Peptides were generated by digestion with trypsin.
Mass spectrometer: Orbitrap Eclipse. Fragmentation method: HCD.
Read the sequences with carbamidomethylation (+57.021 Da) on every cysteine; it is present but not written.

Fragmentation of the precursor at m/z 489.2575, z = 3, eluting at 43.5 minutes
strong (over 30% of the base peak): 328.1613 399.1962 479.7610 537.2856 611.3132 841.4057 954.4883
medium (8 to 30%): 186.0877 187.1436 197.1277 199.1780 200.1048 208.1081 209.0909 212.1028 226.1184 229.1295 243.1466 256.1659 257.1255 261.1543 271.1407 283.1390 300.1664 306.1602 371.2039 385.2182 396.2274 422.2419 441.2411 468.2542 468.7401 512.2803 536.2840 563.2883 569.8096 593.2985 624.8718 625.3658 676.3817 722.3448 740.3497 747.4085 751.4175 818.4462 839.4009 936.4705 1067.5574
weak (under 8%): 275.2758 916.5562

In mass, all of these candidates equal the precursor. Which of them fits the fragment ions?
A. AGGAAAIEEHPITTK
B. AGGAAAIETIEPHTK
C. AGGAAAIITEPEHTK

C, AGGAAAIITEPEHTK.

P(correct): 99%
Peak labels: 186.0877 -> b(3), 229.1295 -> a(4), 256.1659 -> internal AAI, 257.1255 -> b(4), 271.1407 -> internal GAAA, 300.1664 -> a(5), 306.1602 -> y(5)++, 328.1613 -> b(5), 371.2039 -> a(6), 385.2182 -> y(3), 399.1962 -> b(6), 468.7401 -> y(8)-H2O++, 512.2803 -> b(7), 569.8096 -> y(10)++, 593.2985 -> y(5)-H2O, 611.3132 -> y(5), 625.3658 -> b(8), 722.3448 -> y(6)-H2O, 740.3497 -> y(6), 841.4057 -> y(7), 936.4705 -> y(8)-H2O, 954.4883 -> y(8), 1067.5574 -> y(9)